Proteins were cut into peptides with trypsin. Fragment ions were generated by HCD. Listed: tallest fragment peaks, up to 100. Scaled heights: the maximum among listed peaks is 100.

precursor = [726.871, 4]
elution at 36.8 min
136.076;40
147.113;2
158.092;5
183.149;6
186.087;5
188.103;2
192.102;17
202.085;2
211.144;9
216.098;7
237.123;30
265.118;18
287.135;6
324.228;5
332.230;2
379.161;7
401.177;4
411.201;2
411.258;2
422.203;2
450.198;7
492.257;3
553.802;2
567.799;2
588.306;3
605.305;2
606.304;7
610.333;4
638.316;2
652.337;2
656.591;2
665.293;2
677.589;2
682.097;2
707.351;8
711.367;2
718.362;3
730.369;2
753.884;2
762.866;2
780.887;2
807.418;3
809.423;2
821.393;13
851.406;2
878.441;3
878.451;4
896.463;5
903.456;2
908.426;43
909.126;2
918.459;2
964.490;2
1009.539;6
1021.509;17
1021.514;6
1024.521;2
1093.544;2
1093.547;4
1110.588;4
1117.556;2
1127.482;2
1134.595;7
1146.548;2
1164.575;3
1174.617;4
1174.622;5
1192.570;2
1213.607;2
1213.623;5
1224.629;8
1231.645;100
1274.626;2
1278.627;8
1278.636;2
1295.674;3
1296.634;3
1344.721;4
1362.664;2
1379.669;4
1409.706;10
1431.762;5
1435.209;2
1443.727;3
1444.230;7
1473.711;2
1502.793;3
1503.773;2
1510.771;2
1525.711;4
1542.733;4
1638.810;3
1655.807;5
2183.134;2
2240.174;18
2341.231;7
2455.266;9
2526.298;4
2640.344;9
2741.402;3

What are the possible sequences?
YTNANTPDRLQQASLPLLSNTNC[Carbamidomethyl]K[Carbamidomethyl]K (prob. 90%)

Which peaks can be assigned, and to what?
  136.076 Y immonium
  147.113 y1
  158.092 int(NA-CO)
  183.149 int(LP-CO)
  186.087 int(NA)
  188.103 int(TN-CO)
  211.144 int(LP)
  216.098 int(TN)
  237.123 a2
  265.118 b2
  287.135 int(TNA)
  324.228 int(LPL)
  332.230 y2
  379.161 b3
  401.177 int(TNAN)
  411.201 y6 2+
  411.258 int(SLPL)
  422.203 a4
  450.198 b4
  492.257 y3
  567.799 y9 2+
  606.304 y4
  610.333 int(PDRLQ)
  665.293 b6
  707.351 y5
  807.418 y14-NH3 2+
  821.393 y6
  908.426 y7
  1021.509 y8
  1117.556 y9-NH3
  1134.595 y9
  1146.548 b10
  1213.623 y10-H2O
  1231.645 y10
  1274.626 b11
  1278.627 b23-NH3 2+
  1344.721 y11
  1379.669 b24 2+
  1431.762 y12
  1473.711 b13
  1502.793 y13
  1542.733 b14-H2O
  1655.807 b15-H2O
  2240.174 y19
  2341.231 y20
  2455.266 y21
  2526.298 y22
  2640.344 y23
  2741.402 y24

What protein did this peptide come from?
Chymotrypsinogen A (P00766, Bos taurus), residues 146 to 170; number of other genes with the same peptide: 1.

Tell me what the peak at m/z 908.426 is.
Assignment for m/z 908.426: y7, i.e. the last 7 residues (SNTNCKK), charge 1+.

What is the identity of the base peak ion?
The ion y10 accounts for m/z 1231.645: the last 10 residues (PLLSNTNCKK), charge 1+.